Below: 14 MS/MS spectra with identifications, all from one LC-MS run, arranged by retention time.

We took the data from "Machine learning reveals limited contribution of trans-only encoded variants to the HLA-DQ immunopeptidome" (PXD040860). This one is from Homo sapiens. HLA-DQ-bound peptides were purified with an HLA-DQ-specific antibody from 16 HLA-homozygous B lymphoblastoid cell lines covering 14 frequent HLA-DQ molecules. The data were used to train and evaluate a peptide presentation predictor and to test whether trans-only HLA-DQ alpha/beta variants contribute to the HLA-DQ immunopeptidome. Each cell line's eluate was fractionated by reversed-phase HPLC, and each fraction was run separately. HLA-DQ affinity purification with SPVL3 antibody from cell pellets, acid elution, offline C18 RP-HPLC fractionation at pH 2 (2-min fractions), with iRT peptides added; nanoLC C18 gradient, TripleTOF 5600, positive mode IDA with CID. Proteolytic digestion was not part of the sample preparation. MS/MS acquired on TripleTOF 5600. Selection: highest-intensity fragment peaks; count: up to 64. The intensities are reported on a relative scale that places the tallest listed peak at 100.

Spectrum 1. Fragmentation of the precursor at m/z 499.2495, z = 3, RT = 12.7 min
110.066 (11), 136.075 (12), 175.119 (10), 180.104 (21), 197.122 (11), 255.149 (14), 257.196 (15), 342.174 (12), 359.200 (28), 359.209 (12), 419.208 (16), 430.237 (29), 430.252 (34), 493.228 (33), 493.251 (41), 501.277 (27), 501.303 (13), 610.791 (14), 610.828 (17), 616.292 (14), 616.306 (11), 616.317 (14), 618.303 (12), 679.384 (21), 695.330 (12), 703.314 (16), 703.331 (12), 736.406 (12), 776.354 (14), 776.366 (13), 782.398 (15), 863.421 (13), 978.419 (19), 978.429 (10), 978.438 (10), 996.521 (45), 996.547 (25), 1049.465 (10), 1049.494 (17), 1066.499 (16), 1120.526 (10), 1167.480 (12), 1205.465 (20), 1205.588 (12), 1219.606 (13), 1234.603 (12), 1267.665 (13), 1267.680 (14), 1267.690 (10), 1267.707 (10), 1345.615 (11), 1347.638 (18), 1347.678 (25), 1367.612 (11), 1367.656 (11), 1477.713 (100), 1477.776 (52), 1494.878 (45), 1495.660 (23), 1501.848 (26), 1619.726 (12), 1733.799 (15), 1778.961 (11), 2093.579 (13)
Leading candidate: QFVRFDSDAASPR (very strong)
Annotated peaks:
* 175.119 = y1
* 359.200 = y3
* 180.104 = y3(2+)
* 430.237 = y4
* 501.277 = y5
* 616.306 = y6
* 703.331 = y7
* 610.791 = y11(2+)
* 1367.656 = y12
* 1066.499 = b9
* 255.149 = y2-NH3
* 342.174 = y3-NH3
* 776.366 = b6-NH3
* 978.429 = b8-NH3
* 1049.465 = b9-NH3
* 1120.526 = b10-NH3
* 493.251 = parent-H2O(3+)

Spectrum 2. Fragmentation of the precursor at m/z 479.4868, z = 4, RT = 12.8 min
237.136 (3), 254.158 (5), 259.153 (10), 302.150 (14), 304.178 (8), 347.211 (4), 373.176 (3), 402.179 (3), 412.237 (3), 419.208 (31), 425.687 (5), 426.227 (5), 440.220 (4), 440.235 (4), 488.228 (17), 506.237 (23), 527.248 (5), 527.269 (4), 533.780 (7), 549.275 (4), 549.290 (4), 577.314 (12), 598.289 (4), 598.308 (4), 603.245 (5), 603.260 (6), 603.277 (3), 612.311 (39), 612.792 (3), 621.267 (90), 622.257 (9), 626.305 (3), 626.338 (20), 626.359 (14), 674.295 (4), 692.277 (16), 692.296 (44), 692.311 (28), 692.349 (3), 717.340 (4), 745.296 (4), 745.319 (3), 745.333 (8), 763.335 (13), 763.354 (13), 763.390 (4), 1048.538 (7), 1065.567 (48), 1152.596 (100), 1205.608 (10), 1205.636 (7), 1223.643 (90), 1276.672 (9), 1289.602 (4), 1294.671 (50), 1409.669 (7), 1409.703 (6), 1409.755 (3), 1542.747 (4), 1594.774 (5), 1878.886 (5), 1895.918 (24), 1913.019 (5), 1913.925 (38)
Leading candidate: RFDSDAASPRGEPRAPW (very strong)
Annotated peaks:
* 302.150 = y2
* 373.176 = y3
* 626.338 = y5
* 1065.567 = y9
* 1152.596 = y10
* 1223.643 = y11
* 612.311 = y11(2+)
* 1294.671 = y12
* 1409.703 = y13
* 304.178 = b2
* 419.208 = b3
* 506.237 = b4
* 621.267 = b5
* 692.296 = b6
* 763.335 = b7
* 425.687 = b8(2+)
* 1289.602 = b12
* 1542.747 = b14
* 1048.538 = y9-NH3
* 1205.608 = y11-H2O
* 1276.672 = y12-H2O
* 1594.774 = y15-NH3
* 402.179 = b3-NH3
* 488.228 = b4-H2O
* 603.245 = b5-H2O
* 674.295 = b6-H2O
* 745.333 = b7-H2O
* 763.354 = b14-NH3(2+)
* 254.158 = int PR
* 412.237 = int ASPR
* 440.220 = int PRGE

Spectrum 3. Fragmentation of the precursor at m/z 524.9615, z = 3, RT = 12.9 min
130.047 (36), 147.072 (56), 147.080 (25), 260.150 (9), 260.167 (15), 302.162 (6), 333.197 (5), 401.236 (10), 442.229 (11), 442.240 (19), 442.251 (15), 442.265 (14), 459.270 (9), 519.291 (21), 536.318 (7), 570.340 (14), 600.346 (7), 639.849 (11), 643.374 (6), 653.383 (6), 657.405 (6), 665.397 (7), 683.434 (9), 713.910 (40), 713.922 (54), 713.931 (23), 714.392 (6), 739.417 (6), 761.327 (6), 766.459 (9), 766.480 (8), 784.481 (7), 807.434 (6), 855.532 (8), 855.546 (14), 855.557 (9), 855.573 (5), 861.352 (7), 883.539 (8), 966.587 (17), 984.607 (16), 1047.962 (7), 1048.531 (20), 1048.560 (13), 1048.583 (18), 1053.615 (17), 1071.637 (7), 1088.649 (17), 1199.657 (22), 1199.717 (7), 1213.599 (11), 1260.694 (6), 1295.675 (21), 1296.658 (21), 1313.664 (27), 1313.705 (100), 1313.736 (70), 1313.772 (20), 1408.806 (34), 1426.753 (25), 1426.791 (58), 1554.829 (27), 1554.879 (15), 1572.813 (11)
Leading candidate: GRLDKLTVTSQNLQ (very strong)
Annotated peaks:
* 147.080 = y1
* 260.167 = y2
* 442.240 = b4
* 570.340 = b5
* 683.434 = b6
* 784.481 = b7
* 883.539 = b8
* 442.265 = b8(2+)
* 984.607 = b9
* 1071.637 = b10
* 536.318 = b10(2+)
* 1199.657 = b11
* 600.346 = b11(2+)
* 1313.705 = b12
* 1426.791 = b13
* 713.910 = b13(2+)
* 130.047 = y1-NH3
* 665.397 = b6-H2O
* 333.197 = b6-H2O(2+)
* 766.459 = b7-H2O
* 966.587 = b9-H2O
* 1053.615 = b10-H2O
* 1295.675 = b12-H2O
* 1296.658 = b12-NH3
* 1408.806 = b13-H2O
* 855.546 = a8
* 519.291 = parent-NH3(3+)

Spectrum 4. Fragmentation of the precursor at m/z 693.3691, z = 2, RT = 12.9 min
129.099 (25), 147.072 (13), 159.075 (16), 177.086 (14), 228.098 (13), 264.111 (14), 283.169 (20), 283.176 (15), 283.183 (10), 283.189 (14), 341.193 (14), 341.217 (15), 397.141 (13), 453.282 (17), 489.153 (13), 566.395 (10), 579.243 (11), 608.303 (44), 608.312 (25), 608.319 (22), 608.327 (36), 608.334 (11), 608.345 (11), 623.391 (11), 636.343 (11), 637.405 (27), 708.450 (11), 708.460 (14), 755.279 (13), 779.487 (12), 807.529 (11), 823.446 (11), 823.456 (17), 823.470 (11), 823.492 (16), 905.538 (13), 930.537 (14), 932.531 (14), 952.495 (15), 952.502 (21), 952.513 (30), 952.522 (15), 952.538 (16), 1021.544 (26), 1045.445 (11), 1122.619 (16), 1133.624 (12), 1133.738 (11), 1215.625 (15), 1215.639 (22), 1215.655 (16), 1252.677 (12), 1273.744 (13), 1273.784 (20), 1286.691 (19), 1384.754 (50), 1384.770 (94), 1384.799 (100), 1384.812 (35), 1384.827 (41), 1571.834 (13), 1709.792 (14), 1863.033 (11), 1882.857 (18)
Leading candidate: VAPGKGILAADESTG (strong)
Annotated peaks:
* 177.086 = y2
* 264.111 = y3
* 579.243 = y6
* 1215.625 = y13
* 608.312 = y13(2+)
* 1286.691 = y14
* 453.282 = b5
* 623.391 = b7
* 807.529 = b9
* 1122.619 = b12
* 159.075 = y2-H2O

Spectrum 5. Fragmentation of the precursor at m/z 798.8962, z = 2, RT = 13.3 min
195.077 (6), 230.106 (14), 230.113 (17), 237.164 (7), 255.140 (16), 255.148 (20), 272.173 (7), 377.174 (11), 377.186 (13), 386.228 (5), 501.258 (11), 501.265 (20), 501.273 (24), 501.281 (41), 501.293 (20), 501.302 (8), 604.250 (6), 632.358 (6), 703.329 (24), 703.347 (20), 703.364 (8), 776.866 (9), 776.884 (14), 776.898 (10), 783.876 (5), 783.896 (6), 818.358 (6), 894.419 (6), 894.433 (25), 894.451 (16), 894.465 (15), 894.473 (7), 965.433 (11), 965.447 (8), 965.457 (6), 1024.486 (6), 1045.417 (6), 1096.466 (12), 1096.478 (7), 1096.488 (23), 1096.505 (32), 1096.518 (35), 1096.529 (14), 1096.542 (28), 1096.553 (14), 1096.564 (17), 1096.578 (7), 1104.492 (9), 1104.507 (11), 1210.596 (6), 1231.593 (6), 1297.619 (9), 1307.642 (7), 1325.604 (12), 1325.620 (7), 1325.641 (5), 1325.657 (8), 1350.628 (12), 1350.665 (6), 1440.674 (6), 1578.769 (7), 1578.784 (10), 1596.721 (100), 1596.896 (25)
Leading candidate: TQFVRFDSDAASPR (very strong)
Annotated peaks:
* 272.173 = y2
* 501.281 = y5
* 703.329 = y7
* 818.358 = y8
* 965.433 = y9
* 230.113 = b2
* 377.186 = b3
* 632.358 = b5
* 894.451 = b7
* 1096.505 = b9
* 1325.620 = b12
* 255.148 = y2-NH3
* 1104.507 = y10-NH3
* 1350.628 = y12-NH3
* 1307.642 = b12-H2O
* 1297.619 = a12

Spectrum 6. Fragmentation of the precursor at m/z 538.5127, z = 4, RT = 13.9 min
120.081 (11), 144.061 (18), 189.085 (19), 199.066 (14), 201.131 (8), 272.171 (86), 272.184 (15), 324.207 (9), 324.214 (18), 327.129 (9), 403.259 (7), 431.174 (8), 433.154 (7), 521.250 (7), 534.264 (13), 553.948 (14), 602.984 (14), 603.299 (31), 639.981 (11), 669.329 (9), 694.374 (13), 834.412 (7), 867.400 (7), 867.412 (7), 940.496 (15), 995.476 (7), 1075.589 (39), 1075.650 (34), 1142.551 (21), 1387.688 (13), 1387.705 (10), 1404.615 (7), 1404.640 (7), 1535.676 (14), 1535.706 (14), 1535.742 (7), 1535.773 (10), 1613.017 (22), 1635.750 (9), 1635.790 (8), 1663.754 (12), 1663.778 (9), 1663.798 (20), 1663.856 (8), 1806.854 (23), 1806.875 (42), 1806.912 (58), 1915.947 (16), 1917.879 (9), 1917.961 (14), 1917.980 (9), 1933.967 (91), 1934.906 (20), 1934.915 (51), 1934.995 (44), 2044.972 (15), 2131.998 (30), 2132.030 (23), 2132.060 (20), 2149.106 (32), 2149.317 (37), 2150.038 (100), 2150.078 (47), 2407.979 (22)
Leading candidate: DTQFVRFDSDAASPRGEPR (strong)
Annotated peaks:
* 272.171 = y2
* 940.496 = y9
* 1142.551 = y11
* 1404.640 = y13
* 553.948 = y15(3+)
* 1806.875 = y16
* 1934.915 = y17
* 694.374 = y6-NH3
* 1917.961 = y17-NH3
* 199.066 = b2-H2O
* 327.129 = b3-H2O
* 867.400 = b16-NH3(2+)
* 189.085 = a2
* 534.264 = parent-NH3(4+)
* 120.081 = imm(F)

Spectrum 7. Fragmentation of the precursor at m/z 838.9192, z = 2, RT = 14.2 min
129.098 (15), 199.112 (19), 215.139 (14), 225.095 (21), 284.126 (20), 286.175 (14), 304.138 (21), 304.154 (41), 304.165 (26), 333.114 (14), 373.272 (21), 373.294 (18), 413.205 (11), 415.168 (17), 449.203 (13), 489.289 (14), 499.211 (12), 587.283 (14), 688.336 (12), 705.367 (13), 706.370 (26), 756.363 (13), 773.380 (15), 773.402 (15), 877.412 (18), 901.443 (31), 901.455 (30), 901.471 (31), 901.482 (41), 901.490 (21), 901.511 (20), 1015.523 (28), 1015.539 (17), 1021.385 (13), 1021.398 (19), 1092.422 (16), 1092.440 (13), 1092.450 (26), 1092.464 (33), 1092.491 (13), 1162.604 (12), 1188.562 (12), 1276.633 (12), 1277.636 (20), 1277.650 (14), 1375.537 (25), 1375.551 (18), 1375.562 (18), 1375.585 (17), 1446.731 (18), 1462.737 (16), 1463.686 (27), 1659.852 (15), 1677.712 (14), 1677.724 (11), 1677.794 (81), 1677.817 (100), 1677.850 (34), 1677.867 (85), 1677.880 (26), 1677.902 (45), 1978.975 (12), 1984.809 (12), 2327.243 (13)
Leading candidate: TLADNFNPVSEERGK (strong)
Annotated peaks:
* 489.289 = y4
* 705.367 = y6
* 901.471 = y8
* 1015.523 = y9
* 1162.604 = y10
* 1276.633 = y11
* 1462.737 = y13
* 215.139 = b2
* 286.175 = b3
* 1188.562 = b11
* 688.336 = y6-NH3
* 1277.650 = y11 iso1

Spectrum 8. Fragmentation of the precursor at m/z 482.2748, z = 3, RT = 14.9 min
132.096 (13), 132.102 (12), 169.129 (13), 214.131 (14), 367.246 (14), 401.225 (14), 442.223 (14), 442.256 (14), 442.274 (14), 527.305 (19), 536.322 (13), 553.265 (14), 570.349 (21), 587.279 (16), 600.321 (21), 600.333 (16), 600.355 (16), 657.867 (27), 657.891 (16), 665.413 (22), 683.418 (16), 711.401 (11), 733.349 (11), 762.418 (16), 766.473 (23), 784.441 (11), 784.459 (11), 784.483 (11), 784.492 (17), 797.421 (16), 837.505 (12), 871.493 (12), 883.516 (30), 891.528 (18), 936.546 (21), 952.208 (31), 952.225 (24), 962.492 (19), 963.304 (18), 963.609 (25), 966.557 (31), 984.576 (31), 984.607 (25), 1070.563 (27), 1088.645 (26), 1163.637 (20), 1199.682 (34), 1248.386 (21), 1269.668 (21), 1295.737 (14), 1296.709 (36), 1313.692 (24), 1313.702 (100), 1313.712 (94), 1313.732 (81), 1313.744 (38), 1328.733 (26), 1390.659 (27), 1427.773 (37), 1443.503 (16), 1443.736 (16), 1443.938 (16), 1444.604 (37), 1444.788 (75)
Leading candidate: GRLDKLTVTSQNL (very strong)
Annotated peaks:
* 132.102 = y1
* 762.418 = y7
* 214.131 = b2
* 442.256 = b4
* 570.349 = b5
* 683.418 = b6
* 784.459 = b7
* 883.516 = b8
* 442.274 = b8(2+)
* 984.576 = b9
* 536.322 = b10(2+)
* 1199.682 = b11
* 600.333 = b11(2+)
* 1313.712 = b12
* 665.413 = b6-H2O
* 766.473 = b7-H2O
* 966.557 = b9-H2O
* 527.305 = b10-H2O(2+)
* 1295.737 = b12-H2O
* 1296.709 = b12-NH3

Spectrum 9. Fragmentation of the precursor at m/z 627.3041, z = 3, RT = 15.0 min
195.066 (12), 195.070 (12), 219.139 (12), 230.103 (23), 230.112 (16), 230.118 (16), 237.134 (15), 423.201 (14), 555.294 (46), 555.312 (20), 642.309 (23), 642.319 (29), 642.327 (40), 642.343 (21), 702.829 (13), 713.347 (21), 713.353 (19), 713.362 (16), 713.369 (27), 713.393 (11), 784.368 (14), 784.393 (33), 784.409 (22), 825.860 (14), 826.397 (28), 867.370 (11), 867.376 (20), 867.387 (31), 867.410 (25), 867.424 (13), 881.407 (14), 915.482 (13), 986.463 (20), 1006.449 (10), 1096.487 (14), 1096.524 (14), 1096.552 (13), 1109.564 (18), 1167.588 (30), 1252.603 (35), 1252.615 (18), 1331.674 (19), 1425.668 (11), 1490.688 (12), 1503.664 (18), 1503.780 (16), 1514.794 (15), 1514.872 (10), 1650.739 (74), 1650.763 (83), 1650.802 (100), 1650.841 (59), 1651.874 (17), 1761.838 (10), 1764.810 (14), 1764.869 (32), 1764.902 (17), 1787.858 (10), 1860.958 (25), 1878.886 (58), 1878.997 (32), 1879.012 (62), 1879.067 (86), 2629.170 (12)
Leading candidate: TQFVRFDSDAASPRGEP (very strong)
Annotated peaks:
* 555.294 = y5
* 642.319 = y6
* 713.362 = y7
* 784.393 = y8
* 986.463 = y10
* 702.829 = y13(2+)
* 1650.802 = y15
* 230.112 = b2
* 1096.524 = b9
* 1167.588 = b10
* 1764.810 = b16
* 881.407 = y9-H2O
* 1761.838 = y16-NH3

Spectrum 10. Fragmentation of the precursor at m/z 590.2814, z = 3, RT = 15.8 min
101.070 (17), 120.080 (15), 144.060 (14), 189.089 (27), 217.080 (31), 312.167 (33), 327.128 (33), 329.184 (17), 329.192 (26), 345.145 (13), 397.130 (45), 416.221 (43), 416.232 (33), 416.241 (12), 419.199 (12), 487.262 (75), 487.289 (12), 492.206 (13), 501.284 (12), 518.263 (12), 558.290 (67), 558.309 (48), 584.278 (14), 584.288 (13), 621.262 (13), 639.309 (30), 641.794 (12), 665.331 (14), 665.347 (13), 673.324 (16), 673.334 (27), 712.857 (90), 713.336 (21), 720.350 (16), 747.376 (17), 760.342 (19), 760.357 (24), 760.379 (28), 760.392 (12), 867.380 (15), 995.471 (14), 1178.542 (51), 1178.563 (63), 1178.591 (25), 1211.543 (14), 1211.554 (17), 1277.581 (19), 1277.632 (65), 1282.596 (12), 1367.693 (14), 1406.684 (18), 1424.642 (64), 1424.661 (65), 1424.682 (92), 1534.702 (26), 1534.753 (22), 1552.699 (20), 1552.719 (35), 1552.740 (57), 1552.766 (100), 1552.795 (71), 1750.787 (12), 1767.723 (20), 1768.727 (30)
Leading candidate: DTQFVRFDSDAASPRG (very strong)
Annotated peaks:
* 329.192 = y3
* 416.221 = y4
* 487.262 = y5
* 558.290 = y6
* 673.324 = y7
* 760.357 = y8
* 1178.563 = y11
* 1277.632 = y12
* 639.309 = y12(2+)
* 1424.682 = y13
* 712.857 = y13(2+)
* 1552.740 = y14
* 217.080 = b2
* 345.145 = b3
* 492.206 = b4
* 747.376 = b6
* 1211.543 = b10
* 1282.596 = b11
* 641.794 = b11(2+)
* 312.167 = y3-NH3
* 1406.684 = y13-H2O
* 1534.753 = y14-H2O
* 327.128 = b3-H2O
* 760.342 = b14-H2O(2+)
* 189.089 = a2
* 584.278 = parent-H2O(3+)
* 419.199 = int RFD
* 518.263 = int VRFD
* 101.070 = imm(Q)
* 120.080 = imm(F)

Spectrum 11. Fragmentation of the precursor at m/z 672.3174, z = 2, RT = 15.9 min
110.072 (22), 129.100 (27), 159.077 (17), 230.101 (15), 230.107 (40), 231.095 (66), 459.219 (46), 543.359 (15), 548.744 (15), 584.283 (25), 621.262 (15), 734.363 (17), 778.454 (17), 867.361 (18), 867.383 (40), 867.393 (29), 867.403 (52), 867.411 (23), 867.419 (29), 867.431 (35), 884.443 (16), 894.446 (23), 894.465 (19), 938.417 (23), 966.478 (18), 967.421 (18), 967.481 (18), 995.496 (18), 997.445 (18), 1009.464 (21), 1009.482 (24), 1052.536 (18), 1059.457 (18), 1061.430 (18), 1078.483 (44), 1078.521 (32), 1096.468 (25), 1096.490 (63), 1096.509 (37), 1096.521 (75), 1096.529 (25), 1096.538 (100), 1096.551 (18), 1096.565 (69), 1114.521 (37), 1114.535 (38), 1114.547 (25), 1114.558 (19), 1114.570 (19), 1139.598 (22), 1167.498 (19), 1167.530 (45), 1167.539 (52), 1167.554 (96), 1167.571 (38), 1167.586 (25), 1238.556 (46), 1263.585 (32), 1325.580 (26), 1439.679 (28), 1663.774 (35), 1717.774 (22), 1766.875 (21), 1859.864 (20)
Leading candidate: TQFVRFDSDAAS (very strong)
Annotated peaks:
* 967.421 = y9
* 1114.521 = y10
* 230.107 = b2
* 894.446 = b7
* 1096.509 = b9
* 548.744 = b9(2+)
* 1167.539 = b10
* 584.283 = b10(2+)
* 1238.556 = b11
* 159.077 = y2-H2O
* 459.219 = b4-NH3
* 1078.483 = b9-H2O

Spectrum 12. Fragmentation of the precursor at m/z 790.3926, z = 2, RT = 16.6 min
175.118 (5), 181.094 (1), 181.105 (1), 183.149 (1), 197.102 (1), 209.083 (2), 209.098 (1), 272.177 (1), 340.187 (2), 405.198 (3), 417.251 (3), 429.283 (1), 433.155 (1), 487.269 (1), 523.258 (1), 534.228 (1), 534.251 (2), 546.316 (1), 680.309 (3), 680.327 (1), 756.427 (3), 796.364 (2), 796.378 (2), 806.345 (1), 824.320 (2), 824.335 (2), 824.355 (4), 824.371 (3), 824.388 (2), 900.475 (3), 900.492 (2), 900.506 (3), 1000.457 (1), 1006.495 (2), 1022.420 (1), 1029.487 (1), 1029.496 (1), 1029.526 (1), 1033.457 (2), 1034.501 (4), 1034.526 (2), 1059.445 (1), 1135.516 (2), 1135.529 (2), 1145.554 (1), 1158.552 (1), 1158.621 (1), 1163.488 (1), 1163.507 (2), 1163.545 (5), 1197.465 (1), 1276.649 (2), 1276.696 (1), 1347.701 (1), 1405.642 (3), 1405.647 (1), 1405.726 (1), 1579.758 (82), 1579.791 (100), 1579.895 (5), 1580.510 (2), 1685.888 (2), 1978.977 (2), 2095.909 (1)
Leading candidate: (-17.03)-QPGREEGSPLELER (strong)
Annotated peaks:
* 175.118 = y1
* 417.251 = y3
* 756.427 = y6
* 900.475 = y8
* 1029.526 = y9
* 1158.552 = y10
* 209.098 = b2
* 680.309 = b6
* 824.355 = b8
* 1034.501 = b10
* 1163.545 = b11
* 1276.649 = b12
* 1405.647 = b13
* 405.198 = b4-NH3
* 534.228 = b5-NH3
* 806.345 = b8-H2O
* 1145.554 = b11-H2O
* 181.094 = a2
* 796.364 = a8
* 1006.495 = a10
* 1135.529 = a11
* 1579.791 = parent

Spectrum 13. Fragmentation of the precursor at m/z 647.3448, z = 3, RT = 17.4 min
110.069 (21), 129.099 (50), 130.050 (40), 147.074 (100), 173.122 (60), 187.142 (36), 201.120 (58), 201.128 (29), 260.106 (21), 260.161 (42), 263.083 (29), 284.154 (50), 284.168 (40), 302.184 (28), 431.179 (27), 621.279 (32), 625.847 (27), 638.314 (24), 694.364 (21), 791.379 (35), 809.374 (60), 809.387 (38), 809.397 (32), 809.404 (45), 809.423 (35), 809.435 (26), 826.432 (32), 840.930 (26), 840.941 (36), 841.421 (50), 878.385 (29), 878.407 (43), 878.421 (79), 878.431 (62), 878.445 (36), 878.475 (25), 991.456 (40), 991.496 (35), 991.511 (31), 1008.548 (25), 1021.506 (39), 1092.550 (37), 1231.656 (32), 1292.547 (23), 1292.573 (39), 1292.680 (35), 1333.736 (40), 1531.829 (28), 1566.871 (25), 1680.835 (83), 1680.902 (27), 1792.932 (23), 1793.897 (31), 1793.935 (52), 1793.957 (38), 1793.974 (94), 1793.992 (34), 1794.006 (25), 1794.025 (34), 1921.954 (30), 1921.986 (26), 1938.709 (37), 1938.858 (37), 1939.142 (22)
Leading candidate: (-17.03)-QQQGRLDKLTVTSQNLQ (strong)
Annotated peaks:
* 147.074 = y1
* 260.161 = y2
* 694.364 = b6
* 809.387 = b7
* 625.847 = b11(2+)
* 1680.835 = b15
* 840.941 = b15(2+)
* 1793.957 = b16
* 130.050 = y1-NH3
* 791.379 = b7-H2O
* 1333.736 = b12-H2O

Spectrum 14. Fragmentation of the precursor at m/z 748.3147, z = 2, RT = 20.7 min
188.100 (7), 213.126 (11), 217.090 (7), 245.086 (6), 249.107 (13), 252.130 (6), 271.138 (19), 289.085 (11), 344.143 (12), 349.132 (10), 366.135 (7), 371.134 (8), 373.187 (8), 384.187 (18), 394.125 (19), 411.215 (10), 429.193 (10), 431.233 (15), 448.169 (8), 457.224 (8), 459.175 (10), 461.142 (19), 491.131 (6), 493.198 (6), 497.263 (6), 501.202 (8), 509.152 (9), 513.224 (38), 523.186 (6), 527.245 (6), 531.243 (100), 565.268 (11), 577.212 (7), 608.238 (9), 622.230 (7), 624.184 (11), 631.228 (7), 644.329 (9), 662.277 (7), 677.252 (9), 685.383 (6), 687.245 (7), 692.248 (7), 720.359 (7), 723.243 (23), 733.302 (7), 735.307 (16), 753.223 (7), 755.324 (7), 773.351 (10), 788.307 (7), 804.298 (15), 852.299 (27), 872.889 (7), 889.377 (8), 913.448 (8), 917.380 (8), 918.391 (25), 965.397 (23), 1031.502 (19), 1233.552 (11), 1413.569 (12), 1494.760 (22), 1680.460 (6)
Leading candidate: DDYDDVEIPANTE (very strong)
Annotated peaks:
* 249.107 = y2
* 531.243 = y5
* 644.329 = y6
* 773.351 = y7
* 394.125 = b3
* 509.152 = b4
* 624.184 = b5
* 723.243 = b6
* 852.299 = b7
* 965.397 = b8
* 513.224 = y5-H2O
* 491.131 = b4-H2O
* 366.135 = a3
* 344.143 = int DVE
* 384.187 = int PANT
* 457.224 = int DVEI
* 459.175 = int DDVE
* 493.198 = int YDDV